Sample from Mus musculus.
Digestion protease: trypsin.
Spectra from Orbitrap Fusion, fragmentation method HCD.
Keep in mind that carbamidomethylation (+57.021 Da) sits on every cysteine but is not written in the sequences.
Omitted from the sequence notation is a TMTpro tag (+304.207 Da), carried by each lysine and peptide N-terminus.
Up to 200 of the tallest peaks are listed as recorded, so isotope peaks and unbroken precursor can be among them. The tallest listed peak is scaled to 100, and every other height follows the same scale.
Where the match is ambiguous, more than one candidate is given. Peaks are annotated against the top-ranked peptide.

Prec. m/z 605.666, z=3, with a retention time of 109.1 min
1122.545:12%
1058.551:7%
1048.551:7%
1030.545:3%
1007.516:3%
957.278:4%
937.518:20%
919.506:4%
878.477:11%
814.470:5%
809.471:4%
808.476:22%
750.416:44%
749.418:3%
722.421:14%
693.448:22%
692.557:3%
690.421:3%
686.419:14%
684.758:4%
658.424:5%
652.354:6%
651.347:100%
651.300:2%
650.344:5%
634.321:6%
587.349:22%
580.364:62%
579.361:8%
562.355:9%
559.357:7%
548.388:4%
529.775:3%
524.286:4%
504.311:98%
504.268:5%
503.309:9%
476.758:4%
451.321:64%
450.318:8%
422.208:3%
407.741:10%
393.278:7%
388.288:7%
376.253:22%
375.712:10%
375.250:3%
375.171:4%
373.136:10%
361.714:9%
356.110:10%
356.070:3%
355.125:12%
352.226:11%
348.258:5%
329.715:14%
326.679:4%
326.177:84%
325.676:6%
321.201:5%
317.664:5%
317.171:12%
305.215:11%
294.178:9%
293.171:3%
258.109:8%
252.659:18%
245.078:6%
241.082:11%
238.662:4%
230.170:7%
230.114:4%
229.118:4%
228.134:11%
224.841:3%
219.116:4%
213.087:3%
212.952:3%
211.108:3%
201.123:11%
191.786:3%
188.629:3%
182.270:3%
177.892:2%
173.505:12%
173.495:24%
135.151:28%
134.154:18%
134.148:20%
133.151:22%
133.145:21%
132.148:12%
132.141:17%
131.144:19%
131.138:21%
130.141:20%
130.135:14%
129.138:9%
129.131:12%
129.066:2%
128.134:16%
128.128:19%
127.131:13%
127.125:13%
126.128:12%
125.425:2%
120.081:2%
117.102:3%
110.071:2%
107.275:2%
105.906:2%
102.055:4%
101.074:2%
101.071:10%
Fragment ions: 451.321 [y1 +K], 580.364 [y2 +E], 693.448 [y3 +L], 808.476 [y4 +D], 937.518 [y5 +E], 376.253 [b1 +A], 504.311 [b2 +Q], 651.347 [b3 +M(ox)], 750.416 [b4 +V], 878.477 [b5 +Q], 1007.516 [b6 +E], 1122.545 [b7 +D], 562.355 [y2-H2O], 919.506 [y5-H2O], 1048.551 [y6-NH3], 524.286 [y6-H2O²⁺], 587.349 [b3-CH4SO], 634.321 [b3-NH3], 686.419 [b4-CH4SO], 1058.551 [b7-CH4SO], 348.258 [a1], 722.421 [a4], 201.123 [internal DL-CO], 228.134 [internal VQ], 229.118 [internal DL], 230.114 [internal QE-CO], 245.078 [internal ED], 258.109 [internal QE], 355.125 [internal QED-H2O], 373.136 [internal QED], 375.171 [internal QM(ox)V], 101.071 [imm. Q], 102.055 [imm. E], 305.215 [cleaved tag], 126.128 [reporter], 127.125 [reporter], 127.131 [reporter], 128.128 [reporter], 128.134 [reporter], 129.131 [reporter], 129.138 [reporter], 130.135 [reporter], 130.141 [reporter], 131.138 [reporter], 131.144 [reporter], 132.141 [reporter], 132.148 [reporter], 133.145 [reporter], 133.151 [reporter], 134.148 [reporter], 134.154 [reporter], 135.151 [reporter], 652.354 [b3 M+1]
Match: AQM(ox)VQEDLEK 99%
Modified residues: oxidation on M3 | Chemical formula: C65[13C]14H133N15[15N]4O26S | Calculated monoisotopic mass: 1813.9741 Da | Intensity explained: 70% | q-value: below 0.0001 | Source protein: Moesin (Msn, P26041) | Measured neutral mass: 1813.976 Da | Residues the ladder does not order: none